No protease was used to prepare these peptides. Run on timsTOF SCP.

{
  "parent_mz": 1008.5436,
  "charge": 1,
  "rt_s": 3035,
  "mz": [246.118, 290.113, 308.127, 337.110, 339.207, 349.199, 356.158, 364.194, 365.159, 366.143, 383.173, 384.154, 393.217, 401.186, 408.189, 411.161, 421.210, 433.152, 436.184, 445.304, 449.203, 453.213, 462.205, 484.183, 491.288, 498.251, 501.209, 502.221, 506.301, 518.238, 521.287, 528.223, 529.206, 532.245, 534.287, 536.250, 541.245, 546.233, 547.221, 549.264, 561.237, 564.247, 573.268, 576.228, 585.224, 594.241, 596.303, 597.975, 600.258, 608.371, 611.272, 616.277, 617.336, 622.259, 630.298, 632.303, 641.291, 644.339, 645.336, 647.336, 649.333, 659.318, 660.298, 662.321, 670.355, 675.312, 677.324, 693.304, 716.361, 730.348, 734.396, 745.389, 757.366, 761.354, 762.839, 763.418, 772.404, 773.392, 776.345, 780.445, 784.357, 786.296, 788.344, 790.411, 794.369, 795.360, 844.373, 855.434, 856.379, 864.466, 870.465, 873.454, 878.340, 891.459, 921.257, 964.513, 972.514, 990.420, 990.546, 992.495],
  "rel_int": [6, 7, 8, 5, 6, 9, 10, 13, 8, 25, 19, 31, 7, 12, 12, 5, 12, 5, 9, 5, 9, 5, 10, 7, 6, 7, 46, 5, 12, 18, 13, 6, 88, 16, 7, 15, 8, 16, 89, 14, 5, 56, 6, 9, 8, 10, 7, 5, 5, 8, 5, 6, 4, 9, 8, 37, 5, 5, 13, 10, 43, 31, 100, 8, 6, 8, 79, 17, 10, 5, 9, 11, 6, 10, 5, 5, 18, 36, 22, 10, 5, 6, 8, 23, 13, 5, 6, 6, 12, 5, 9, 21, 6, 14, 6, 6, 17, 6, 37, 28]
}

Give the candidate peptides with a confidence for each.
QQGSYILTV (0.99)

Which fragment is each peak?
y4 at 445.304; y5 at 608.371; b4 at 401.186; b5 at 564.247; b6 at 677.324; b7 at 790.411; b8 at 891.459; y7-H2O at 734.396; b4-H2O at 383.173; b4-NH3 at 384.154; b5-H2O at 546.233; b5-NH3 at 547.221; b6-H2O at 659.318; b6-NH3 at 660.298; b7-H2O at 772.404; b7-NH3 at 773.392; b8-H2O at 873.454; a5 at 536.250; a6 at 649.333; parent-H2O at 990.546; GSY-H2O internal at 290.113; GSY internal at 308.127; SYI internal at 364.194; GSYI internal at 421.210; QGSY internal at 436.184; YILT internal at 491.288